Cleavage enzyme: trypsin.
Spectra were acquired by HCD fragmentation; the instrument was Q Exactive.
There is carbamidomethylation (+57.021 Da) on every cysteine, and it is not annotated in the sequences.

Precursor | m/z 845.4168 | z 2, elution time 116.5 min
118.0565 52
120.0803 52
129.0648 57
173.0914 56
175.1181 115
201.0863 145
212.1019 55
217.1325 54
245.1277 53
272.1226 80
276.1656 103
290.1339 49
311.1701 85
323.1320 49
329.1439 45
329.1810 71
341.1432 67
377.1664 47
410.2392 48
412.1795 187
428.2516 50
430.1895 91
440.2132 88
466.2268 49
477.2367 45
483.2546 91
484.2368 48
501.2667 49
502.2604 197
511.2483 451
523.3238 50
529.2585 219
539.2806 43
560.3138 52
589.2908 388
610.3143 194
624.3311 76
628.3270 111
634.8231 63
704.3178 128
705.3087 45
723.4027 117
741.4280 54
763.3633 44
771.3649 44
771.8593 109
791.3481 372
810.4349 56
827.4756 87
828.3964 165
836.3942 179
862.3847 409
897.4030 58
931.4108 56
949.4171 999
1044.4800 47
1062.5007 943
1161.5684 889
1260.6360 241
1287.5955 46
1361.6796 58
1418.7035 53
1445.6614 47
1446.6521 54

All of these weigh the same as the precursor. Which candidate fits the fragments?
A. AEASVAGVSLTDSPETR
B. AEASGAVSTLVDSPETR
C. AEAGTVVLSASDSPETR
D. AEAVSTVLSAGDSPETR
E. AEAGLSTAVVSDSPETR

It is C, AEAGTVVLSASDSPETR. The b and y ion matches total 10 for A, 8 for B, 19 for C, 8 for D and 13 for E.

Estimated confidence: confident, 99%
Annotation:
129.0648,internal-AG
173.0914,a(2)
175.1181,y(1)
201.0863,b(2)
272.1226,b(3)
276.1656,y(2)
329.1439,b(4)
329.1810,internal-AGTV
412.1795,b(5)-H2O
430.1895,b(5)
501.2667,a(6)
502.2604,y(4)
511.2483,b(6)-H2O
529.2585,b(6)
589.2908,y(5)
610.3143,b(7)-H2O
628.3270,b(7)
704.3178,y(6)
723.4027,b(8)-H2O
791.3481,y(7)
810.4349,b(9)-H2O
862.3847,y(8)
931.4108,y(9)-H2O
949.4171,y(9)
1062.5007,y(10)
1161.5684,y(11)
1260.6360,y(12)
1361.6796,y(13)
1418.7035,y(14)